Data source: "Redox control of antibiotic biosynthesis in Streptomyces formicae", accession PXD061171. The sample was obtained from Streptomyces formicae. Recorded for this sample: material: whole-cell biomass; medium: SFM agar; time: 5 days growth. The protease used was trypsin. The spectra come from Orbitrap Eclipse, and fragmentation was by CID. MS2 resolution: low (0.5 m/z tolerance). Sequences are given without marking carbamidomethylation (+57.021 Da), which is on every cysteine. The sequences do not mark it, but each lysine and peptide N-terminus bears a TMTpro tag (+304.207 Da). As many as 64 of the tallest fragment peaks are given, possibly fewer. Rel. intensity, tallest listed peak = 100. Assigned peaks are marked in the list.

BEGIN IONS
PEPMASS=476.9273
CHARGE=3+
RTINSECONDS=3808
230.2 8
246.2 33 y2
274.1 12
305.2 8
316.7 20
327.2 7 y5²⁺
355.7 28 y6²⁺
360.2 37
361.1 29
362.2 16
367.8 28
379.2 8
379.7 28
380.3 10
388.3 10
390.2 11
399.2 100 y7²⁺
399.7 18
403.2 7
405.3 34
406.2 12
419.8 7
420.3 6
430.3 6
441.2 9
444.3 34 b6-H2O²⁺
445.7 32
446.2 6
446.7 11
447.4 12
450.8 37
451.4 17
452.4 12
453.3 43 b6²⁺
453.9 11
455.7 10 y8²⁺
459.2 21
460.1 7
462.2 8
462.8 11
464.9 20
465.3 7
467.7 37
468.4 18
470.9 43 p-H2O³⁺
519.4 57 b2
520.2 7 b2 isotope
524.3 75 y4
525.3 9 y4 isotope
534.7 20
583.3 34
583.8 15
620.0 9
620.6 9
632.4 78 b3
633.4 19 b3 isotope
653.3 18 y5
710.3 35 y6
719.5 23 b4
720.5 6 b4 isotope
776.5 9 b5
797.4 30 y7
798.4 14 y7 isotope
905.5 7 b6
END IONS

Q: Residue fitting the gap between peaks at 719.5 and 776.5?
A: Subtraction gives 57.0, which matches the residue mass of glycine (G) (57.0).

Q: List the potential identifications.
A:
- TLLSGEYDAR	99%